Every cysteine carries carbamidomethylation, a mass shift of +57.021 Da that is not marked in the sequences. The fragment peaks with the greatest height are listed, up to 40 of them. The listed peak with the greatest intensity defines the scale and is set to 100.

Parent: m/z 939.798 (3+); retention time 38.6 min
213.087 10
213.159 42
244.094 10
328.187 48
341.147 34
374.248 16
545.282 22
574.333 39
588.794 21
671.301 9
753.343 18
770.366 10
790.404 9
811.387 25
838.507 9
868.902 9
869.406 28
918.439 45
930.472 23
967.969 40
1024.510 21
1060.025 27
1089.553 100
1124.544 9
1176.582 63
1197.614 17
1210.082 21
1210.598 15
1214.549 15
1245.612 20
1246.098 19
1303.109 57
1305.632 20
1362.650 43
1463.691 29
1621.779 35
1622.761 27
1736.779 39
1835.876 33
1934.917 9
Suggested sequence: LVDAGNEALVVN(deam)GTTGESPTTTDAEKAR (0.99)
Mods: deamidation on N12
Formula: C116H193N33O48
Bonds covered: 18 of 27
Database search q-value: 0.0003
From protein: 4-hydroxy-tetrahydrodipicolinate synthase (dapA, Q0RDU6)
Location: 27-54
Organism: Frankia alni
Fragment ions:
- b_2, 213.16
- int NE, 244.09
- b_3, 328.19
- y_3, 374.25
- y_10²⁺, 545.28
- y_5, 574.33
- y_11²⁺, 588.79
- b_8-NH3, 753.34
- b_8, 770.37
- y_7, 790.40
- y_16²⁺, 811.39
- y_17²⁺, 868.90
- y_18²⁺, 918.44
- y_19²⁺, 967.97
- y_20²⁺, 1024.51
- y_21²⁺, 1060.03
- y_10, 1089.55
- y_22²⁺, 1124.54
- y_11, 1176.58
- y_24²⁺, 1210.08
- y_25²⁺, 1245.61
- y_26²⁺, 1303.11
- y_12, 1305.63
- y_13, 1362.65
- y_14, 1463.69
- y_16, 1621.78
- y_17, 1736.78
- y_18, 1835.88
- y_19, 1934.92

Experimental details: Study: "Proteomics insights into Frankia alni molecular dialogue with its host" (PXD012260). The sample analysed here came from Frankia alni ACN14a. Recorded for this sample: strain: ACN14a. enzyme=trypsin. The data come from Q Exactive.